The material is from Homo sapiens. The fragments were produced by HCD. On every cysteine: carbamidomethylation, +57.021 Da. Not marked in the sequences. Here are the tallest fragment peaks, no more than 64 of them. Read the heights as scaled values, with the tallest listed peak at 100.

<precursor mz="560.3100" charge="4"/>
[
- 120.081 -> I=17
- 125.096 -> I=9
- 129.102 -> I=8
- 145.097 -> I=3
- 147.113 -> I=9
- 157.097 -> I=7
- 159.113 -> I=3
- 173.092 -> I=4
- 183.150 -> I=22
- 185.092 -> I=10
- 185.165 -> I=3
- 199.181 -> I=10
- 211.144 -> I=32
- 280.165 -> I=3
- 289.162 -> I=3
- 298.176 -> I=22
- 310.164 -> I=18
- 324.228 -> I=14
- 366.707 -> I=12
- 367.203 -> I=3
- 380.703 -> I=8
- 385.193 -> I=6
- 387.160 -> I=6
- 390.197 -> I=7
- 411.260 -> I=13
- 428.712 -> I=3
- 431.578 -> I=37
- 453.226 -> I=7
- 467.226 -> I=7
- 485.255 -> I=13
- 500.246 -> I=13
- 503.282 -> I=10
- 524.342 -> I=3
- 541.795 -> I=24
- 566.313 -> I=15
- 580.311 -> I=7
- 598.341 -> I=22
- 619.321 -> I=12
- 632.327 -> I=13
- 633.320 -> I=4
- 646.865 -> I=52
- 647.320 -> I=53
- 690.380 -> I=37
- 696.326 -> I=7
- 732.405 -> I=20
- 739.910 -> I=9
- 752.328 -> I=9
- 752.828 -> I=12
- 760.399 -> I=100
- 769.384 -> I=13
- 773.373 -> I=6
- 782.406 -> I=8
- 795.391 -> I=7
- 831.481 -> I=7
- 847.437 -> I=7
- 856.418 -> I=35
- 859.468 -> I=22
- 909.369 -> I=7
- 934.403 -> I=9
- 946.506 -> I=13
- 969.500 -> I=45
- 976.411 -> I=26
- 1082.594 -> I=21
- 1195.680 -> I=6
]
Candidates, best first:
1. DDRLFLVSPLIISHEINQ(deam)K (confidence 0.70)
2. DDRLFLVSPLIISHEIN(deam)QK (confidence 0.25)
The peaks do not settle the modification site.
Source protein: G protein-activated inward rectifier potassium channel 4 (KCNJ5, P48544) | Taxon: Homo sapiens | Neutral mass: 2237.211 Da
Interpreted peaks (top candidate): 120.081 [imm F], 129.102 [y1-H2O], 147.113 [y1], 157.097 [internal SP-CO], 183.150 [internal PL-CO], 185.092 [internal SP], 211.144 [internal PL], 280.165 [internal SPL-H2O], 298.176 [internal SPL], 324.228 [internal PLI], 380.703 [b6++], 385.193 [y6++], 387.160 [b3], 390.197 [y3], 411.260 [internal SPLI], 428.712 [y7++], 431.578 [y11+++], 467.226 [internal ISHE], 485.255 [y8++], 500.246 [b4], 503.282 [y4], 524.342 [internal PLIIS], 541.795 [y9++], 598.341 [y10++], 619.321 [a5], 632.327 [y5], 646.865 [y11++], 647.320 [b5], 690.380 [y12++], 732.405 [a6], 739.910 [y13++], 760.399 [b6], 769.384 [y6], 856.418 [y7], 859.468 [b7], 946.506 [b8], 969.500 [y8], 1082.594 [y9], 1195.680 [y10]